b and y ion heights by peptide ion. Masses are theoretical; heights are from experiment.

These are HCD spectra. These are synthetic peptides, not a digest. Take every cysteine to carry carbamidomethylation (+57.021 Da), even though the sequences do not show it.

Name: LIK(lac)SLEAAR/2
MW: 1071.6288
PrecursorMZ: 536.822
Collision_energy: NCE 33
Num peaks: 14
175.119 8 y(1)
227.175 10 b(2)
246.156 1 y(2)
314.207 4 b(5) 2+
317.193 10 y(3)
423.738 9 y(7) 2+
427.292 7 b(3)
446.236 11 y(4)
480.280 5 y(8) 2+
514.324 1 b(4)
559.320 17 y(5)
646.352 73 y(6)
846.468 100 y(7)
959.552 6 y(8)

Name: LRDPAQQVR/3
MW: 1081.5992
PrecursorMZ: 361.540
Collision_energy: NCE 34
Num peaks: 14
175.119 39 y(1)
193.113 17 b(3) 2+
241.640 3 b(4) 2+
270.192 8 b(2)
274.187 18 y(2)
277.158 1 b(5) 2+
341.188 1 b(6) 2+
385.219 100 b(3)
402.246 36 y(3)
482.272 33 b(4)
530.305 35 y(4)
553.309 21 b(5)
601.342 3 y(5)
681.368 4 b(6)

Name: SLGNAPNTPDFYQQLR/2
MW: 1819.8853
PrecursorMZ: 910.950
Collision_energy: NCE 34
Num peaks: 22
175.119 15 y(1)
201.123 13 b(2)
258.145 7 b(3)
288.203 7 y(2)
372.188 6 b(4)
416.262 7 y(3)
443.225 15 b(5)
533.769 4 y(8) 2+
544.320 7 y(4)
584.293 2 y(9) 2+
689.841 5 y(11) 2+
707.383 8 y(5)
755.368 2 b(8)
854.452 33 y(6)
969.479 5 y(7)
1066.532 81 y(8)
1167.579 15 y(9)
1281.622 12 y(10)
1378.675 100 y(11)
1449.712 8 y(12)
1563.755 2 y(13)
1620.776 3 y(14)

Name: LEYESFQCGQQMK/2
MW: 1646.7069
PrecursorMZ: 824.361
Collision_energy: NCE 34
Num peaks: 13
147.113 100 y(1)
243.134 94 b(2)
278.153 12 y(2)
406.212 8 y(3)
534.270 10 y(4)
591.292 29 y(5)
751.323 52 y(6)
879.381 19 y(7)
1026.450 39 y(8)
1113.482 73 y(9)
1242.510 34 b(10)
1242.524 34 y(10)
1405.588 26 y(11)

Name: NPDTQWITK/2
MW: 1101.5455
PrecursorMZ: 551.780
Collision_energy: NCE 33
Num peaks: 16
147.113 48 y(1)
212.103 16 b(2)
248.160 100 y(2)
327.130 9 b(3)
361.245 34 y(3)
388.719 1 y(6) 2+
428.178 7 b(4)
494.759 57 y(8) 2+
547.324 47 y(4)
556.236 3 b(5)
675.382 16 y(5)
742.315 2 b(6)
776.430 52 y(6)
855.400 1 b(7)
891.457 54 y(7)
988.510 9 y(8)

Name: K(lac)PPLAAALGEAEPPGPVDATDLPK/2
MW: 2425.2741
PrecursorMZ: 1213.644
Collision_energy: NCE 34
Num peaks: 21
147.113 10 y(1)
244.166 36 y(2)
298.176 18 b(2)
357.250 9 y(3)
395.229 23 b(3)
508.313 19 b(4)
579.350 15 b(5)
644.361 13 y(6)
650.387 17 b(6)
721.424 18 b(7)
759.388 5 y(7)
834.508 15 b(8)
955.509 5 y(9)
1012.531 18 y(10)
1091.609 7 b(11)
1109.584 12 y(11)
1113.586 6 y(23) 2+
1206.636 100 y(12)
1220.652 14 b(12)
1406.716 7 y(14)
1592.780 13 y(16)